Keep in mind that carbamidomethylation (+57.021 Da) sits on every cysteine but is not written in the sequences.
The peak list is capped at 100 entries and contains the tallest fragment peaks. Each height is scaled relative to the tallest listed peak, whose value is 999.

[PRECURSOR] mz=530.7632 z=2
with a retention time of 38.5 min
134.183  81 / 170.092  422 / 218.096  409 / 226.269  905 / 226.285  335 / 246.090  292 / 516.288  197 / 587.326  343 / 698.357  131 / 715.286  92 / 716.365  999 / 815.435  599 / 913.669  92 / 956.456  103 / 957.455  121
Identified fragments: [(218.096, "a2"), (246.090, "b2"), (516.288, "y5"), (587.326, "y6"), (698.357, "y7-H2O"), (716.365, "y7"), (815.435, "y8")]
Sequence: NMVEAAAQAR - 0.90
Modifications: none; Chemical formula: C42H73N15O15S; Monoisotopic mass: 1059.5131 Da; Mass error: -1.2 ppm; Explained intensity: 58%; Cleavages seen: 4 of 9

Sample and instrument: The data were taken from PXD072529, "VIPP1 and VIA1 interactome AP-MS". Species listed for the study: Synechocystis sp. PCC 6803 and Chlamydomonas reinhardtii. Sample details: extract: co-immunoprecipitation eluate, in-gel trypsin digest. Enzymatic digestion was performed using trypsin. Fragmented using HCD.